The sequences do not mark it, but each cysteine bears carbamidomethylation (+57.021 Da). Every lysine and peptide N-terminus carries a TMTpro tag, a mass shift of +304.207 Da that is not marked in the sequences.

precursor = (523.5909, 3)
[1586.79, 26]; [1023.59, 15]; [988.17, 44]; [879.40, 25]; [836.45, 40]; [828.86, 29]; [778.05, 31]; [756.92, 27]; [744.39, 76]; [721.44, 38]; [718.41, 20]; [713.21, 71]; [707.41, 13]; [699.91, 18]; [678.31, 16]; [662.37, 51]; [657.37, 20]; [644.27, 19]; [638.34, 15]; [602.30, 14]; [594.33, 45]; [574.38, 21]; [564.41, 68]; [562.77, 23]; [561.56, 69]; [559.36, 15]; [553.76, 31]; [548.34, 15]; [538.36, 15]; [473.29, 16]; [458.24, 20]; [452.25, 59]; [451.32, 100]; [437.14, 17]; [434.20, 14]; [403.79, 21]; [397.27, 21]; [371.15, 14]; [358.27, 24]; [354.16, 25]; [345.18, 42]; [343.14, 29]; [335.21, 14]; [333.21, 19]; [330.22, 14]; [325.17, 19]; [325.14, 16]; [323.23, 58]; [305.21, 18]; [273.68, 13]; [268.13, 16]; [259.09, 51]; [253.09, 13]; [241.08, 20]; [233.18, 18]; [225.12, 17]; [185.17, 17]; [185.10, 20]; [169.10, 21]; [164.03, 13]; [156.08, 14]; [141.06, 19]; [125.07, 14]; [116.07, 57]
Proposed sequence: M[Oxidation]AALEQCLSEP (prob. 90%)
Chemical formula: C59[13C]7H110N14[15N]2O23S2
Monoisotopic mass: 1567.7547 Da
Precursor mass error: -2.4 ppm
Explained intensity: 12%
Source protein: Neurochondrin (NCDN, Q9UBB6)
Location: 719-729
Order not shown by the fragments: Q6-E10
Assignments:
116.07 → y1
452.25 → b1
594.33 → b3
707.41 → b4
836.45 → b5

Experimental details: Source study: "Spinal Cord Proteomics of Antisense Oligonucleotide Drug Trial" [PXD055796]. The sample originates from Homo sapiens. Recorded for this sample: run type: fraction series; material: spinal cord tissue; extract: high-pH reversed-phase peptide fraction; fraction: 43. Protease: trypsin. Acquisition: HCD on Orbitrap Astral.